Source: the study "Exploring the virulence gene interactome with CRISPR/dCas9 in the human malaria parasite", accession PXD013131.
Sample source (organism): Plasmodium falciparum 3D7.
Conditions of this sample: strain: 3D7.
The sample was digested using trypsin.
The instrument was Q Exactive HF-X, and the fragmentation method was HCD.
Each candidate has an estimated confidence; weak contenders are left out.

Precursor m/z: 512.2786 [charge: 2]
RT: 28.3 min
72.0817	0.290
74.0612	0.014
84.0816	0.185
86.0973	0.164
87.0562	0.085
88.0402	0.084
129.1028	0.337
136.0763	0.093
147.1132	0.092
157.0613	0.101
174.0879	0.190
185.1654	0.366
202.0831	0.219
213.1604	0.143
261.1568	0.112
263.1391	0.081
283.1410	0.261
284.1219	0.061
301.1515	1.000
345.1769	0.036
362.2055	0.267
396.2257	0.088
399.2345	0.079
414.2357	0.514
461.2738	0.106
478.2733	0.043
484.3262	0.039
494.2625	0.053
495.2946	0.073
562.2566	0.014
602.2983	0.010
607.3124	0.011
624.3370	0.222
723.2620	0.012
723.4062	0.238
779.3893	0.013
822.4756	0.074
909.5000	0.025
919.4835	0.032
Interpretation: NSVVYVTNK
Certainty: secure
Next best: n/a
Chemical formula: C45H74N12O15
Calculated mass: 1022.5397 Da
Matched intensity: 69%
Bonds covered: 8 of 8
Protein's organism: Plasmodium falciparum
Labelled peaks: [(301.1515, "b3"), (129.1028, "y1-H2O"), (72.0817, "immonium V"), (362.2055, "y3"), (283.1410, "b3-H2O"), (723.4062, "y6"), (624.3370, "y5"), (202.0831, "b2"), (174.0879, "a2"), (84.0816, "immonium K-NH3"), (261.1568, "y2"), (461.2738, "y4"), (136.0763, "immonium Y"), (147.1132, "y1"), (87.0562, "a1"), (263.1391, "VY internal"), (822.4756, "y7"), (284.1219, "b3-NH3"), (345.1769, "y3-NH3"), (909.5000, "y8"), (74.0612, "immonium T"), (607.3124, "y5-NH3")]